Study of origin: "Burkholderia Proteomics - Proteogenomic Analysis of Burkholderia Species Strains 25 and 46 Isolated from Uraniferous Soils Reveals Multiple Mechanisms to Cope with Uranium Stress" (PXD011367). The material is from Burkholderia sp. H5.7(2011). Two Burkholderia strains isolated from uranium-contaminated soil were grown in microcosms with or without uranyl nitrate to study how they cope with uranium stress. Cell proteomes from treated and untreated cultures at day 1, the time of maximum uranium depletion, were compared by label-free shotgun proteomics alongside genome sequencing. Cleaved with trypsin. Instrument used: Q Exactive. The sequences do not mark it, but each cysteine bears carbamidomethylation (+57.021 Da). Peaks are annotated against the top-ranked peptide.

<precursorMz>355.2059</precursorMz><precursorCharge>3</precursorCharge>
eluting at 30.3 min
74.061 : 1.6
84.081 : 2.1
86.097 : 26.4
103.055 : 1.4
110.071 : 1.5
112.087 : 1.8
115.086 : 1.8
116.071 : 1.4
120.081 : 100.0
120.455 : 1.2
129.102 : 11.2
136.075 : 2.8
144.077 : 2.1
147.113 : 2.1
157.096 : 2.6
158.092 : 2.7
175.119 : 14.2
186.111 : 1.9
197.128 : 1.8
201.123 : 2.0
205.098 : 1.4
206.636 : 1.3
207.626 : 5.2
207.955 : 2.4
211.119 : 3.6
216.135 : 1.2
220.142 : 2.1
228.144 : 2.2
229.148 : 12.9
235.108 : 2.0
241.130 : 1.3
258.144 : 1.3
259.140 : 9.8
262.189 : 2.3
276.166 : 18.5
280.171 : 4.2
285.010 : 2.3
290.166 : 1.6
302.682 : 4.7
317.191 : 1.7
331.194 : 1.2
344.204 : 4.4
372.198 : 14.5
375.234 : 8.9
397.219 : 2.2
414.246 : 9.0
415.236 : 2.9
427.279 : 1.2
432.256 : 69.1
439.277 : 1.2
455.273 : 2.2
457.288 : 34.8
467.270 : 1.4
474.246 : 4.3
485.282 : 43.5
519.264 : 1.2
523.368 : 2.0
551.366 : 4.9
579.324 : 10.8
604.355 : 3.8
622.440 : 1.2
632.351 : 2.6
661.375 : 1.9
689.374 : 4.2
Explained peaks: y1 +R (175.119), y2 +T (276.166), y3 +V (375.234), y4 +G (432.256), y5 +F (579.324), y5++ (290.166), b2 +AR (228.144), b4 +GS (372.198), b5 +L (485.282), b6 +F (632.351), b7 +G (689.374), y1-NH3 (158.092), y2-NH3 (259.140), y4-H2O (414.246), y4-H2O++ (207.626), b2-NH3 (211.119), b5-H2O (467.270), a4 (344.204), a5 (457.288), a6 (604.355), a7 (661.375), internal-GV-CO (129.102), internal-GV (157.096), internal-SL (201.123), internal-FG (205.098), internal-GSL (258.144), imm(T) (74.061), imm(L/I) (86.097), imm(R-NH3) (112.087), imm(F) (120.081)
Candidate peptides:
* ARGSLFGVTR - 99%
Mods: none
Theoretical neutral mass: 1062.5934 Da
Precursor error: +2.3 ppm
Intensity explained: 83%
Bonds covered: 7 of 9
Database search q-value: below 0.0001
From protein: Glycerol kinase (glpK, A0A118HNT3)
Position in protein: 359-368